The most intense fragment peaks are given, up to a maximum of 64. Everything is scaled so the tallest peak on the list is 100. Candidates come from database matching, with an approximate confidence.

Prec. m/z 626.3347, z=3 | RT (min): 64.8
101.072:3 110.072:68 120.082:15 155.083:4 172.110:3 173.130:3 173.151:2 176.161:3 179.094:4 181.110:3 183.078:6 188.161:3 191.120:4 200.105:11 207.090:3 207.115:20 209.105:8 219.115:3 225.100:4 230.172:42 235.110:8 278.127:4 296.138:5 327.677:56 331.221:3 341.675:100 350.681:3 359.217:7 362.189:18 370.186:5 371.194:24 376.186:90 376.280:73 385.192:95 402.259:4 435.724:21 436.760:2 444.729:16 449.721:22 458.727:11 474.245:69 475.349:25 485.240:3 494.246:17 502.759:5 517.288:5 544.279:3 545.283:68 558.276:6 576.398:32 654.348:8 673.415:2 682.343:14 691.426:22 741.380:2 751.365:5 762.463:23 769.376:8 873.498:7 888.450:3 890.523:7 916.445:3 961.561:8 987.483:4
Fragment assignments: [(101.07, "Imm-Q"), (110.07, "Imm-H"), (120.08, "Imm-F"), (172.11, "int AQ-CO"), (181.11, "int AH-CO"), (191.12, "int FA-CO"), (200.11, "int AQ"), (207.09, "int HS-H2O"), (207.12, "int SF-CO"), (209.11, "int AH"), (219.12, "int FA"), (225.10, "int HS"), (230.17, "whole tag"), (235.11, "int SF"), (278.13, "int AHS-H2O"), (296.14, "int AHS"), (331.22, "a1"), (341.68, "b4^2"), (359.22, "b1"), (376.19, "b5-H2O^2"), (376.28, "y1"), (385.19, "b5^2"), (436.76, "y6-H2O^2"), (449.72, "b6-H2O^2"), (458.73, "b6^2"), (474.25, "b2"), (475.35, "y2"), (485.24, "b7-H2O^2"), (494.25, "b7^2"), (517.29, "a3"), (545.28, "b3"), (558.28, "b8^2"), (576.40, "y3"), (654.35, "a4"), (673.42, "y4-H2O"), (682.34, "b4"), (691.43, "y4"), (741.38, "a5"), (751.37, "b12^2"), (762.46, "y5"), (769.38, "b5"), (873.50, "y6-NH3"), (888.45, "a6"), (890.52, "y6"), (916.45, "b6"), (961.56, "y7"), (987.48, "b7")]
Putative peptide: [TMT6plex]-EDAHSFAQADTVK[TMT6plex]
Confidence: 0.99
PTMs: a TMT 6/10/11-plex tag on the N-terminus and a TMT 6/10/11-plex tag on K13
Formula: C76[13C]8H131N19[15N]2O27
Share of listed intensity explained: 84%
Protein: Chaperone protein HtpG (htpG, Q24VT7)
Residues: 182-194

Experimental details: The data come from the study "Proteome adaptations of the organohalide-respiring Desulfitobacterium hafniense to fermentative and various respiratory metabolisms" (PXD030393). The sample analysed here came from Desulfitobacterium hafniense DCB-2. Sample details: strain: DCB-2; material: cells; extract: OFF-Gel peptide fraction; fraction: 02. The protein sample was treated with trypsin for digestion. Instrument: Orbitrap Fusion Lumos (fragmentation by HCD).